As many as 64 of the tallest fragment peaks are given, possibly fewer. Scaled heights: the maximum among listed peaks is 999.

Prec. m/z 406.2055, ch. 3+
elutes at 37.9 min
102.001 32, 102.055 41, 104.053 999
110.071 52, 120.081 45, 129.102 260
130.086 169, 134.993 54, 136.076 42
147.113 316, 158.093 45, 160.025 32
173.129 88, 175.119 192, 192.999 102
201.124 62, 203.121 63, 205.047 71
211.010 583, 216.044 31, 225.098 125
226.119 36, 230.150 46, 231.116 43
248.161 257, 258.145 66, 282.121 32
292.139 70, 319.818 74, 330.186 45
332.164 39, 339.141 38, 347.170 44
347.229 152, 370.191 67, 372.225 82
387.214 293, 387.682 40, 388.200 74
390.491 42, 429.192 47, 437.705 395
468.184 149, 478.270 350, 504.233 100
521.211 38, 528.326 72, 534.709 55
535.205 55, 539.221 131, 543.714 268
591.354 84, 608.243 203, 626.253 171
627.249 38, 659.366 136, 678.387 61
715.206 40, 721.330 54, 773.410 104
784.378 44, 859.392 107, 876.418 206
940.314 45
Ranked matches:
* SHGGEASIMVTK 0.50
* SHGGEASLMVTK 0.50
The sequence fits with Ile and with Leu.
Precursor neutral mass: 1215.595 Da
Labelled peaks for the leading candidate: 147.113 y1 | 248.161 y2 | 347.229 y3 | 478.270 y4 | 591.354 y5 | 678.387 y6 | 225.098 b2 | 282.121 b3 | 339.141 b4 | 468.184 b5 | 539.221 b6 | 626.253 b7 | 129.102 y1-H2O | 130.086 y1-NH3 | 230.150 y2-H2O | 521.211 b6-H2O | 608.243 b7-H2O | 721.330 b8-H2O | 173.129 int. SI-CO | 201.124 int. SI | 203.121 int. MV-CO | 231.116 int. MV | 332.164 int. SIM | 102.055 immonium E | 104.053 immonium M | 110.071 immonium H

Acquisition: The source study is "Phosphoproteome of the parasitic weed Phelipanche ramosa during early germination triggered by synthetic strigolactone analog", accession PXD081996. The sample: organism: Phelipanche ramosa; material: seeds. The protein sample was treated with trypsin for digestion. How were the spectra acquired? On Orbitrap Exploris 240, using HCD.